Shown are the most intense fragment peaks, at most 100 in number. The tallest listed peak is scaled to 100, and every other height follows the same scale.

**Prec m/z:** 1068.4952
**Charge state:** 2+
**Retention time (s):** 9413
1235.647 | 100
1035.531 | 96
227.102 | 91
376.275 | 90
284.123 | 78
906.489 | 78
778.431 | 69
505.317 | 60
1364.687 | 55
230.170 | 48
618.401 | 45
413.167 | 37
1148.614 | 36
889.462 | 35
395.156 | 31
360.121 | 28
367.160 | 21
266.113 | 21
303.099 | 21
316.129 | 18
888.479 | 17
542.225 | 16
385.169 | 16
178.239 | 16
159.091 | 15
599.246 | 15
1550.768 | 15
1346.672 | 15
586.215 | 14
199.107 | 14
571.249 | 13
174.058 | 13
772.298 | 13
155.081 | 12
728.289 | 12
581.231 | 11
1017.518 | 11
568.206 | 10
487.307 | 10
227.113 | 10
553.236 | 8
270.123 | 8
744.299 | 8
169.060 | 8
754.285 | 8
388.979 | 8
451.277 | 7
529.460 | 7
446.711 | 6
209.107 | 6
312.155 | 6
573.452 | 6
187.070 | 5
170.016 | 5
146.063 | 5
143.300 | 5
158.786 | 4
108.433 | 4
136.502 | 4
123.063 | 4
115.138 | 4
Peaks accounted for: y(1) = 376.275; y(2) = 505.317; y(3) = 618.401; y(4) = 778.431; y(5) = 906.489; y(6) = 1035.531; y(7) = 1148.614; y(8) = 1235.647; y(9) = 1364.687; y(10) = 1550.768; b(1) = 174.058; b(2) = 303.099; b(3) = 360.121; b(5) = 586.215; b(6) = 772.298; y(2)-18 = 487.307; y(5)-18 = 888.479; y(5)-17 = 889.462; y(6)-18 = 1017.518; y(9)-18 = 1346.672; b(5)-18 = 568.206; b(6)-18 = 754.285; a(1) = 146.063; a(6) = 744.299; int. GP = 155.081; int. EG-18 = 169.060; int. EG = 187.070; int. PE-28 = 199.107; int. PE = 227.102; int. EGP-18 = 266.113; int. EGP = 284.123; int. EW = 316.129; int. EGPE = 413.167; int. PEWE = 542.225; W immonium = 159.091; whole tag = 230.170
Match: [Acetyl]-MEGPEWESLEQC[Carbamidomethyl]LEK[TMT6plex]
Assignment confidence: firm
Modifications: acetylation on the N-terminus, carbamidomethylation on C12 and a TMT 6/10/11-plex tag on K15 | Error: +0.2 ppm | Matched intensity: 84% | Bond coverage: 13 of 14 | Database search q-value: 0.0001 | Source protein: CN hydrolase domain-containing protein (UPB1, A0ABI8A9B9) | Position in protein: 1-15 | Precursor neutral mass: 2134.976 Da | Order not shown by the fragments: P4-E5

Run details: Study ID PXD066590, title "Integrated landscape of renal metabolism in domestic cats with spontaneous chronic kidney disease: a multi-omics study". The material is from Felis catus. Digestion was done with trypsin. The spectra were recorded on Orbitrap Fusion Lumos.